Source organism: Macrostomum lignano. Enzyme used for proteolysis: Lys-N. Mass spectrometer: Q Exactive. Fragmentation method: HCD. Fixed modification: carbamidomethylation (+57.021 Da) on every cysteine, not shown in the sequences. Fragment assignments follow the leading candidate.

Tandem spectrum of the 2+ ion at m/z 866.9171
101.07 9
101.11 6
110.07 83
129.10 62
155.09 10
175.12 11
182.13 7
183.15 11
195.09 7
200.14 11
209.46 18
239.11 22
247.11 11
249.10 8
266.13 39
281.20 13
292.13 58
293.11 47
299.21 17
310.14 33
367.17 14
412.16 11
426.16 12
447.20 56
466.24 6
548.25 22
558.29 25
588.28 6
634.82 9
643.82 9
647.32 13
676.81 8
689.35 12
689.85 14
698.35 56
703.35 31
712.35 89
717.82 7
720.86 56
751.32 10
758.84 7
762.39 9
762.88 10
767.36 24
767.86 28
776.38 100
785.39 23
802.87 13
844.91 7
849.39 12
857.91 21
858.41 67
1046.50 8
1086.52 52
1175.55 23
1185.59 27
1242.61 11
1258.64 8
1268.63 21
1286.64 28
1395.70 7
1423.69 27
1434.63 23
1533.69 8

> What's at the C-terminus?
Tyrosine, symbol Y.

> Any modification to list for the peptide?
No modification to report.

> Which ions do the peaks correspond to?
b(14)^2 = 776.38; b(13)^2 = 712.35; immonium H = 110.07; p-NH3^2 = 858.41; y(2)-H2O = 292.13; y(3) = 447.20; b(10) = 1086.52; y(2)-NH3 = 293.11; internal-HQ = 266.13; y(2) = 310.14; b(13)-H2O^2 = 703.35; b(14)-NH3^2 = 767.86; b(12) = 1286.64; b(11) = 1185.59; b(13) = 1423.69; b(6) = 558.29; y(13)^2 = 767.36; y(12) = 1434.63; y(9) = 1175.55; y(4) = 548.25; internal-TH = 239.11; p-H2O^2 = 857.91; b(12)-H2O = 1268.63; b(3) = 299.21; internal-THQ = 367.17; y(14)^2 = 802.87; b(3)-H2O = 281.20; y(5) = 647.32; b(2) = 200.14; b(12)-H2O^2 = 634.82; b(12)^2 = 643.82; immonium Q = 101.07; a(12) = 1258.64; y(8) = 1046.50; y(13) = 1533.69; b(2)-H2O = 182.13; y(12)^2 = 717.82; y(13)-NH3^2 = 758.84; a(13) = 1395.70; y(9)^2 = 588.28; internal-VTHQ = 466.24; a(1) = 101.11

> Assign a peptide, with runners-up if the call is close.
KAVGSDERQDVTHQY
Estimated probability: 99%